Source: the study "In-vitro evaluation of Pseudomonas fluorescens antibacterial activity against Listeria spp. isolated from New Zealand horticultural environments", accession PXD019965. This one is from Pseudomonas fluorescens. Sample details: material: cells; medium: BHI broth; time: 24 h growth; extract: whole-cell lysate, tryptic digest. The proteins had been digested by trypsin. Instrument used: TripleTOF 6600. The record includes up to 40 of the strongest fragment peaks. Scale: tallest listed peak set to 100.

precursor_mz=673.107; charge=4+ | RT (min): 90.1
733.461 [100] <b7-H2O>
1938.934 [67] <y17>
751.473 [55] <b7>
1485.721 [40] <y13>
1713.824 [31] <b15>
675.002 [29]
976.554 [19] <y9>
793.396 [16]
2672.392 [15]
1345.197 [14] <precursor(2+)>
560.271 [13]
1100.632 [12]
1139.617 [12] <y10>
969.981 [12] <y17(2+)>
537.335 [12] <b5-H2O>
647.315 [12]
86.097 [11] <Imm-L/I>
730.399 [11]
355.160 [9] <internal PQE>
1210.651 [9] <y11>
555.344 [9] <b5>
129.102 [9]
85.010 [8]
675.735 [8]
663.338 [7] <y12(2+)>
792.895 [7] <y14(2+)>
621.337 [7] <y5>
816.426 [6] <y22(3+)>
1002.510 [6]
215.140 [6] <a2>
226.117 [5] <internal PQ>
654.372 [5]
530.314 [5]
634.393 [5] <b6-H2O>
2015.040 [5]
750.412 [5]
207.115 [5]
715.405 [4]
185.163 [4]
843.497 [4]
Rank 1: ELAKLPVPQEVC(cam)DAYGGIKLEFGR (0.90)
Modifications: carbamidomethylation on C12
Share of listed intensity explained: 71%
Backbone bonds with an ion: 10 of 23
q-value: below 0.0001
Residues the ladder does not order: E1-L2, A3-L5, P6-V7, P8-E10, G16-K19, L20-R24